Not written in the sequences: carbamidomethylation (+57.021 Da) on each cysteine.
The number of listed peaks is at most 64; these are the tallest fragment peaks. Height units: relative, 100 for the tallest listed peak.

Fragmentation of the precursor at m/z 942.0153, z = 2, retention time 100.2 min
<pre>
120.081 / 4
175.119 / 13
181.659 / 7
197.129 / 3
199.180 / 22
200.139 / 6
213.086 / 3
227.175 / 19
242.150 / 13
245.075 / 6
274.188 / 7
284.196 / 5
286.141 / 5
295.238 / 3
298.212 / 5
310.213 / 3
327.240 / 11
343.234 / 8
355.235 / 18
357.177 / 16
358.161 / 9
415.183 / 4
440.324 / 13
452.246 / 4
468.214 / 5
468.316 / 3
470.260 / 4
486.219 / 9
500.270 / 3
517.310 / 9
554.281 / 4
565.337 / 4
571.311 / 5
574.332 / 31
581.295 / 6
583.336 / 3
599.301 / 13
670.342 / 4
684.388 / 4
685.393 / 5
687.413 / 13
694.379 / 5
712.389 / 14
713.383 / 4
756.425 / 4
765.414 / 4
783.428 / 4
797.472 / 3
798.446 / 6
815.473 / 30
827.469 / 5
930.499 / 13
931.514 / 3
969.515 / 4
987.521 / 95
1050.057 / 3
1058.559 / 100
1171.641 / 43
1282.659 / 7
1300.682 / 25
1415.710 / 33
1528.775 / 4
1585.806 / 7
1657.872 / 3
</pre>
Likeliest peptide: LLAGLDELAGDQLGGSVVR (very high, 99%)
PTMs: none
Elemental formula: C81H139N23O28
Intensity explained: 80%
Cleavages seen: 15 of 18
Protein match: Mycoketide-CoA synthase (pks12, I6XD69)
Species: Mycobacterium tuberculosis
Neutral mass: 1882.016 Da
Stretches of unproven order: G15-V17
Fragment matches: y1 at 175.119; a2 at 199.180; b2 at 227.175; int QL at 242.150; int DE at 245.075; y2 at 274.188; int GLD at 286.141; b3 at 298.212; a4 at 327.240; b4 at 355.235; int DQL at 357.177; int LDE at 358.161; int GLDE at 415.183; a5 at 440.324; b5 at 468.316; y5 at 517.310; b6-18 at 565.337; y6 at 574.332; a7 at 684.388; y7 at 687.413; b7-18 at 694.379; b7 at 712.389; y8-17 at 798.446; y8 at 815.473; y9 at 930.499; y10-18 at 969.515; y10 at 987.521; y11 at 1058.559; y12 at 1171.641; y13 at 1300.682; y14 at 1415.710; y16 at 1585.806

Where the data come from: Sample organism: Mycobacterium tuberculosis H37Rv. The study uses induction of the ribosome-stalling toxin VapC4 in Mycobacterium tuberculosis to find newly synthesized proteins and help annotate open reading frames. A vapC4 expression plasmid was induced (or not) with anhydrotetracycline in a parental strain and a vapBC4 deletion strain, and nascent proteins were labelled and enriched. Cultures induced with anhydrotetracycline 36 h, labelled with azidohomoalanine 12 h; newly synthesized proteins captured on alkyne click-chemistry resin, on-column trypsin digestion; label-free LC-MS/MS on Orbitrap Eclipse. Protease: trypsin. Spectra from Orbitrap Eclipse.